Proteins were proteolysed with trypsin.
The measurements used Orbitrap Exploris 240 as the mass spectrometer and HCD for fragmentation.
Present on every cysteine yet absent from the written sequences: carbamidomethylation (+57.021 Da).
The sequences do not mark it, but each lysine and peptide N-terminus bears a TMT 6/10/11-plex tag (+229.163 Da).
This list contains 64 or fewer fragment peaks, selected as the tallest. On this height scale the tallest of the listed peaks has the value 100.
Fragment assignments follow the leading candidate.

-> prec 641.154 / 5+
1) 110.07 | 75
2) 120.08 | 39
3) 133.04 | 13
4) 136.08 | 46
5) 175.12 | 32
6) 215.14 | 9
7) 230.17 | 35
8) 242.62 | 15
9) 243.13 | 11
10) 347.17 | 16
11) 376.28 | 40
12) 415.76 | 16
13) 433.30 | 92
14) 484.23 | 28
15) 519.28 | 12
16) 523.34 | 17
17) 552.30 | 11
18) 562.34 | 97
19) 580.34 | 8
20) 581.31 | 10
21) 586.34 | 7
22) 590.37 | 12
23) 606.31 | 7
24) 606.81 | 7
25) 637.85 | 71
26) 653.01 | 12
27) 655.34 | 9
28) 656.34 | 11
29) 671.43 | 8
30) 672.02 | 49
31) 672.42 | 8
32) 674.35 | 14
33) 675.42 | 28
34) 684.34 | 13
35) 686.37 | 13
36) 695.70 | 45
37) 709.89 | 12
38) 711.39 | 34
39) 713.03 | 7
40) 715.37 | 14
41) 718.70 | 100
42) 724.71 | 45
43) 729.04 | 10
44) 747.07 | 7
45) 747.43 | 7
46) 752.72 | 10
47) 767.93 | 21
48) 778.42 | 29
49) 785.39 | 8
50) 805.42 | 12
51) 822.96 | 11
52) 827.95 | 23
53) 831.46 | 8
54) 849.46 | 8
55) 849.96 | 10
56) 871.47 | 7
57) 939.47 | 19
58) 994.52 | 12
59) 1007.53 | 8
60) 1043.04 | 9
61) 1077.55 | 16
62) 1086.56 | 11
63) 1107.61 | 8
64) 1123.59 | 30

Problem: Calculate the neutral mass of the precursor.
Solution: Evaluating 5 × (m/z − 1.00728) gives 3200.734 Da.

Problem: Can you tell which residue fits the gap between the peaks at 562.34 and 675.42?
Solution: A gap of 113.08 fits leucine or isoleucine (L/I), residue mass 113.08.

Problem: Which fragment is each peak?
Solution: y1 at 376.28 | y2 at 433.30 | y3 at 562.34 | y4 at 675.42 | b8++ at 709.89 | b9++ at 778.42 | b9+++ at 519.28 | b10++ at 827.95 | b10+++ at 552.30 | b11++ at 871.47 | b11+++ at 581.31 | b14+++ at 653.01 | b15++ at 1007.53 | b15+++ at 672.02 | b16++ at 1043.04 | b16+++ at 695.70 | b17++ at 1086.56 | b17+++ at 724.71 | b19+++ at 805.42 | y9-NH3++ at 586.34 | b17-H2O++ at 1077.55 | int LE-CO at 215.14 | int LE at 243.13 | H immonium at 110.07 | tag ion at 230.17

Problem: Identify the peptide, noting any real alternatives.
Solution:
#1 WNTEDKVSHVSTGGGASLELLEGK, almost certain, 99%